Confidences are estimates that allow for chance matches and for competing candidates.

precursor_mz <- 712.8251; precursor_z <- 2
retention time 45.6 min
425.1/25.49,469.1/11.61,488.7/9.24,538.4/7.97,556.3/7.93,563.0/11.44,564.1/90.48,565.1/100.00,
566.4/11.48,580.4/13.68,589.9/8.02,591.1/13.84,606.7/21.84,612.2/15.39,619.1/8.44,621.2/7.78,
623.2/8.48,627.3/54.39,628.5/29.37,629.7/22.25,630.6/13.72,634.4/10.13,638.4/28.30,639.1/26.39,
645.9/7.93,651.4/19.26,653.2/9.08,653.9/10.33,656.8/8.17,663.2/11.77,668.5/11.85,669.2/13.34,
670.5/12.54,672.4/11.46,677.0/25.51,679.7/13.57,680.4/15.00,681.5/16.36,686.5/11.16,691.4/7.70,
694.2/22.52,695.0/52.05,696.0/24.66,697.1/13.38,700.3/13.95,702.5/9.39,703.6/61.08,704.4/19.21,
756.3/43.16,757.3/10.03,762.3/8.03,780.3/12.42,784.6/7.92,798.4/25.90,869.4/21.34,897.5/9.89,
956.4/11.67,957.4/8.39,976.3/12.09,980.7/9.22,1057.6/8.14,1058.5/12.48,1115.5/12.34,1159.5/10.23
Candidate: GM(+31.99)FTSIEPGYYK (0.80); else something else (0.20)
Observed mass: 1423.636 Da
Assigned peaks:
b4: 469.1
b5: 556.3
y5: 627.3
y5 isotope: 628.5
b6: 669.2
p-H2O++: 703.6
y6: 756.3
y6 isotope: 757.3
b7-H2O: 780.3
b7: 798.4
y7: 869.4
y8: 956.4
y8 isotope: 957.4
y9: 1057.6
b10: 1115.5

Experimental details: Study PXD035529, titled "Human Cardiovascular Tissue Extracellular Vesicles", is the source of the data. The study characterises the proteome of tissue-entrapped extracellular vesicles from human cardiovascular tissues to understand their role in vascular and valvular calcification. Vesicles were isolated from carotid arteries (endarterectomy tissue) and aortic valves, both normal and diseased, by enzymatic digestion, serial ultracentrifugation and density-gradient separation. Sample details: organism: Homo sapiens; material: carotid artery tissue extracellular vesicles. Protein cleavage by trypsin. MS instrument: Orbitrap Fusion Lumos | fragmentation: CID. Fragment masses are of low resolution, good to about 0.5 m/z.